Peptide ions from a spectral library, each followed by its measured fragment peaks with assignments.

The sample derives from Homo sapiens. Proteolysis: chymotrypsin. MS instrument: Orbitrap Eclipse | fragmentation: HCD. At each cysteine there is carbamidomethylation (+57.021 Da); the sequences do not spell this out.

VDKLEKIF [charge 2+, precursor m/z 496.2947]
120.081   369 (imm(F))
129.102   999
166.086   672 (y1+)
169.097   108
173.129   81
181.559   45
187.108   205 (a2+)
197.165   68
201.124   67
209.093   42
215.103   170 (b2+)
226.119   220
240.135   247 (int. EK-H2O)
242.187   44 (int. KL)
243.134   54 (int. LE)
244.130   217 (int. DK)
258.146   107 (int. EK)
279.171   170 (y2+)
292.710   47
325.188   52 (b3-H2O+)
339.204   67
343.198   98 (b3+)
350.225   60
353.219   85 (int. KLE-H2O)
357.215   118 (b6++)
364.222   64
371.230   330 (int. KLE)
380.735   103 (y6-NH3++)
385.210   45
389.249   296 (y6++)
399.224   40
399.759   234
404.751   91 (b7-H2O++)
407.267   177 (y3+)
413.757   115 (b7++)
437.757   45 (y7-H2O++)
438.269   164 (b4-H2O+)
446.762   236 (y7++)
456.284   221 (b4+)
466.304   76
484.314   356 (int. LEKI)
486.257   104 (int. DKLE)
499.325   123 (int. KLEK)
518.299   44 (y4-H2O+)
536.310   162 (y4+)
567.314   47 (b5-H2O+)
584.410   46
585.325   260 (b5+)
594.399   152
604.326   43
612.409   199
614.353   185
649.394   202 (y5+)
678.333   39
699.438   44
709.426   187
713.420   238 (b6+)
727.436   267
777.489   175 (y6+)
790.458   51
808.494   102 (b7-H2O+)
826.505   147 (b7+)
878.449   59
892.515   170 (y7+)
Confidence: firm

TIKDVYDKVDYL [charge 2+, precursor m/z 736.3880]
129.102   915
136.075   328 (imm(Y))
181.565   161
182.081   90
185.165   191
187.144   999 (a2+)
189.087   108
205.097   107
213.159   532
215.102   96
215.139   218 (b2+)
226.118   177
228.098   100
243.134   100
244.129   261
247.074   122
249.123   121
251.102   229
258.145   89
267.134   136
279.097   145
295.165   219 (y2+)
318.145   89
326.244   88
341.182   159
343.198   195 (int. KDV)
359.192   95
375.168   110
383.266   175
393.179   119
407.195   123 (int. YDK)
433.139   192
440.253   122 (b4-H2O+)
458.261   222 (b4+)
478.265   100
488.251   208
506.262   394 (int. KDVY)
524.273   354
549.780   138
553.331   93
557.329   148 (b5+)
570.798   108
589.313   111 (b10++)
589.813   111 (b10++ isotope)
621.290   367
629.322   364 (y10++)
637.357   192 (y5+)
718.406   91
720.362   231
749.386   141
752.387   131 (y6+)
784.357   156
830.446   115
835.401   254
848.452   144
915.450   218 (y7+)
963.491   311
1014.520   123 (y8+)
1062.584   85 (b9+)
1126.546   145
1129.543   303 (y9+)
1153.556   94
1177.608   116 (b10+)
1257.638   346 (y10+)
Confidence: firm

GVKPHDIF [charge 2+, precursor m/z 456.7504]
120.081   214 (imm(F))
129.102   999 (a2+)
136.076   168
157.097   102 (b2+)
165.054   77
166.060   38
166.086   211 (y1+)
182.081   151
187.108   53
187.144   71
201.123   120 (int. DI-CO)
210.025   33
225.171   83
226.155   43 (int. KP)
228.171   42 (int. VK)
229.118   32 (int. DI)
229.154   38
235.119   259 (int. PH)
246.158   51
253.093   133 (int. HD)
253.166   416
260.155   157 (b5++)
270.192   150
279.170   38 (y2+)
281.676   101
304.175   98
317.669   657 (b6++)
326.219   75
332.135   37
345.204   37
350.146   329 (int. PHD)
360.213   171
363.215   37 (int. KPH)
366.177   71 (int. HDI)
366.250   31
374.211   43 (b7++)
394.173   51
413.257   62
428.283   50
435.235   68
439.234   31
460.229   40
463.229   94 (int. PHDI)
478.240   234 (int. KPHD)
519.304   61 (b5+)
531.255   82 (y4+)
541.241   31
542.339   38
560.293   129
563.329   47
570.335   39
591.323   75
607.341   42
628.307   90 (y5+)
631.363   140
634.329   251 (b6+)
648.344   60
659.361   81
671.385   30
702.402   72
719.417   32
730.399   46
738.390   35 (y6-H2O+)
756.401   82 (y6+)
Confidence: firm

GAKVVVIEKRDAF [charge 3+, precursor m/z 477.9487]
120.080   363 (b3-H2O++)
129.102   999
136.075   331
166.086   151 (y1+)
167.092   137
169.097   102
171.149   186
173.128   134
178.060   86
181.573   74
182.081   102
183.148   75
186.123   84
189.123   83
195.087   588
199.143   163
200.139   79
201.123   91
229.154   92
245.113   104
263.139   95
308.171   215
323.656   121
351.204   94
356.230   157 (b4+)
394.183   114
437.220   509
437.721   782
439.741   102 (y7++)
452.224   81
455.300   299 (b5+)
483.303   189
485.747   141
486.248   377
489.276   162 (y8++)
506.803   102
507.268   178
508.263   160
520.804   189
521.297   91
521.767   461
538.809   106 (y9++)
554.367   272 (b6+)
566.268   99
582.370   76
588.340   123 (y10++)
618.314   97
636.346   307 (y5+)
637.335   99
646.309   104
647.308   122
678.323   94
679.347   101
747.382   105 (y6-H2O+)
759.383   75
765.389   513 (y6+)
771.419   78
779.374   105
873.435   154
874.437   205
878.472   374 (y7+)
977.540   220 (y8+)
1042.523   90
1076.608   110 (y9+)
Confidence: firm